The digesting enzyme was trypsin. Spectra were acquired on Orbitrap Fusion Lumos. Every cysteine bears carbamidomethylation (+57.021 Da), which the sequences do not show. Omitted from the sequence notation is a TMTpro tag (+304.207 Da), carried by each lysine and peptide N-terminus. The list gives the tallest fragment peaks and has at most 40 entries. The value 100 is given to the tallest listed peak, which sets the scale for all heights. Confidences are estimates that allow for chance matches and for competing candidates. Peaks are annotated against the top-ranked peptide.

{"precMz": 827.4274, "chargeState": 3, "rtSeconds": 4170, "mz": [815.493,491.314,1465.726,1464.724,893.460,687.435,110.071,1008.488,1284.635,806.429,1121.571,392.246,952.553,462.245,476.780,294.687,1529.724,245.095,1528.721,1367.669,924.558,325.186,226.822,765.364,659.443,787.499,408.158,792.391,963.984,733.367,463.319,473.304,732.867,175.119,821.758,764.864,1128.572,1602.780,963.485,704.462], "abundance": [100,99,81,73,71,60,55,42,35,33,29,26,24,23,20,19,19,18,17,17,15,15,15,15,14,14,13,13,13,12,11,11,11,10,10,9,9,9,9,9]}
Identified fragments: 110.071 H immonium; 175.119 y1; 245.095 internal-PM(+15.99); 325.186 internal-PVQ; 392.246 b1; 408.158 internal-PM(+15.99)Y; 462.245 y3; 463.319 a2; 473.304 b2-18; 476.780 b6(2+); 491.314 b2; 659.443 a4; 687.435 b4; 732.867 y12-64(2+); 733.367 y12-64(2+) 13C; 764.864 y12(2+); 765.364 y12(2+) 13C; 787.499 a5; 815.493 b5; 821.758 precursor-17(3+); 893.460 y7; 924.558 a6; 952.553 b6; 1008.488 y8; 1121.571 y9; 1284.635 y10; 1367.669 y11-64; 1464.724 y12-64; 1465.726 y12-64 13C; 1528.721 y12; 1529.724 y12 13C
Sequence: SVPVQHPM(+15.99)YIDGQFVTWR
Chance of being right: 99%
PTMs: oxidation on M8
Chemical formula: C108[13C]7H171N27[15N]2O30S
Share of listed intensity explained: 88%
Cleavages seen: 11 of 17
Measured neutral mass: 2479.260 Da